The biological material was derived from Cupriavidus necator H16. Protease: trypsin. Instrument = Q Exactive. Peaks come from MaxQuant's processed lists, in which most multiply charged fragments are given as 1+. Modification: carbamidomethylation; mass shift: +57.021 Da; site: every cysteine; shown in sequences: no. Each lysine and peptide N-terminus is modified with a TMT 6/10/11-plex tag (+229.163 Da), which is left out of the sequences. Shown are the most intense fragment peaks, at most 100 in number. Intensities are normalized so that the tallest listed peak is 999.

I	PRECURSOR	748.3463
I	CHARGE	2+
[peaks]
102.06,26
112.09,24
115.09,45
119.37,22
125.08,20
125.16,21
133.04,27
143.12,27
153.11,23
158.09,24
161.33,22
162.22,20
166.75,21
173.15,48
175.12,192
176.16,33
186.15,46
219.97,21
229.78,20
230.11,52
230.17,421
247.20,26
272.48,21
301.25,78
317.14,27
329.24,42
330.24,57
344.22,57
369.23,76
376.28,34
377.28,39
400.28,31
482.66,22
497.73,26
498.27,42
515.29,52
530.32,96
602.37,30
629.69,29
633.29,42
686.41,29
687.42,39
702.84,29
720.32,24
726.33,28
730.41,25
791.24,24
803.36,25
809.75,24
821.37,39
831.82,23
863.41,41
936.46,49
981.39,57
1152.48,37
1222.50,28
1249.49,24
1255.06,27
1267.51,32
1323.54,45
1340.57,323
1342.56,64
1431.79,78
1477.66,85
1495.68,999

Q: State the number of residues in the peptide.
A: Length: 11 residues.

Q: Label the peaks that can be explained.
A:
175.12	y1 +R
515.29	y5
863.41	y8 +STC
1152.48	y10 +CE
344.22	b1 +N
633.29	b3 +CE
720.32	b4 +S
821.37	b5 +T
981.39	b6 +C
1222.50	b9 +PSG
158.09	y1-NH3
498.27	y5-NH3
803.36	b5-H2O
1495.68	precursor
102.06	E immonium
112.09	R-NH3 immonium
133.04	C(cam) immonium
230.17	tag ion

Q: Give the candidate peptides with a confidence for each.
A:
* NCESTCPSGVR (confidence 0.99)

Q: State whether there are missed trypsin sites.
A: Count: 0.